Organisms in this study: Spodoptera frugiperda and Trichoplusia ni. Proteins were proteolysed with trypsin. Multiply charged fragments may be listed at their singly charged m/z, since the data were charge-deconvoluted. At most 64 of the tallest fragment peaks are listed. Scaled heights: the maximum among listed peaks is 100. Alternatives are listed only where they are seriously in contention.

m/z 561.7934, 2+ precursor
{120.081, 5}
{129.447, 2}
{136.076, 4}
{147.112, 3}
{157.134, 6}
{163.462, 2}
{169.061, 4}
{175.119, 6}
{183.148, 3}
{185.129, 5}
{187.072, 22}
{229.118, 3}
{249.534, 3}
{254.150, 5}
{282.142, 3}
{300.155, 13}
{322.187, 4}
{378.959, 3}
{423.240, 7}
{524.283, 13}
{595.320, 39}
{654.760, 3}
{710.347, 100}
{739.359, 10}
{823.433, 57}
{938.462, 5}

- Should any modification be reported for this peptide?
  No reportable modification.

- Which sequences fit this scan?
  1) EGLLDATTFR: 99%

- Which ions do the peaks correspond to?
  120.081 [imm(F)], 169.061 [b2-18], 175.119 [y1], 187.072 [b2], 229.118 [internal LD], 282.142 [b3-18], 300.155 [b3], 322.187 [y2], 423.240 [y3], 524.283 [y4], 595.320 [y5], 710.347 [y6], 823.433 [y7]